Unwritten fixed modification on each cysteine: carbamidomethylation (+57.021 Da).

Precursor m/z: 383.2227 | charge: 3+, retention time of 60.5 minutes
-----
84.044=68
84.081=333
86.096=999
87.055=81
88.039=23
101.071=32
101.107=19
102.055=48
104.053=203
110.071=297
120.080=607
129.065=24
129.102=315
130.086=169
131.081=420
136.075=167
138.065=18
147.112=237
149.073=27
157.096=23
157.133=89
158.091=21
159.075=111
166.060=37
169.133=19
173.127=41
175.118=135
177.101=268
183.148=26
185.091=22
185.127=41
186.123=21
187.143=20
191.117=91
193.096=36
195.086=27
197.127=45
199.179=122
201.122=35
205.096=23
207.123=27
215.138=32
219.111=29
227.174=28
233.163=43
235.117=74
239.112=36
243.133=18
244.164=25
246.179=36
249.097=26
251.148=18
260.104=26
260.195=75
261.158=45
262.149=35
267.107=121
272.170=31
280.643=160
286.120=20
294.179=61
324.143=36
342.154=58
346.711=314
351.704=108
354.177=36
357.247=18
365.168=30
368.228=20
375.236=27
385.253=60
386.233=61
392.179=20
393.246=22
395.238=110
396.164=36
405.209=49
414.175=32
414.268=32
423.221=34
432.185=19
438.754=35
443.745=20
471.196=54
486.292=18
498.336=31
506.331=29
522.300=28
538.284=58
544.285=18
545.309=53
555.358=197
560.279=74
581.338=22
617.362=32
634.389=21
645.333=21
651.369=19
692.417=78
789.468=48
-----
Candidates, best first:
1) SALSPHGLPLR (99%)
PTMs: none
Error: -4.1 ppm
Intensity explained: 36%
Backbone bonds with an ion: 8 of 10
Peak identities: Imm-L/I at 86.096, Imm-H at 110.071, a(2) at 131.081, y(1)-NH3 at 158.091, b(2) at 159.075, y(1) at 175.118, a(3) at 244.164, y(6)++ at 346.711, y(3)-NH3 at 368.228, y(3) at 385.253, y(7)++ at 395.238, y(8)++ at 438.754, y(9)-H2O++ at 486.292, y(4) at 498.336, y(10)-NH3++ at 522.300, y(5) at 555.358, y(6) at 692.417, y(7) at 789.468

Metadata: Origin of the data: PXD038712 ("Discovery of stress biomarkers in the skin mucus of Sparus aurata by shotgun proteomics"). The sample under study is from Sparus aurata. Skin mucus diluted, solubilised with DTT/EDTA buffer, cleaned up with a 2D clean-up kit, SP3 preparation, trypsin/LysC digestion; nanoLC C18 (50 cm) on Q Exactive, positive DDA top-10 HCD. The protein sample was treated with trypsin for digestion. What were the spectra measured on? Q Exactive.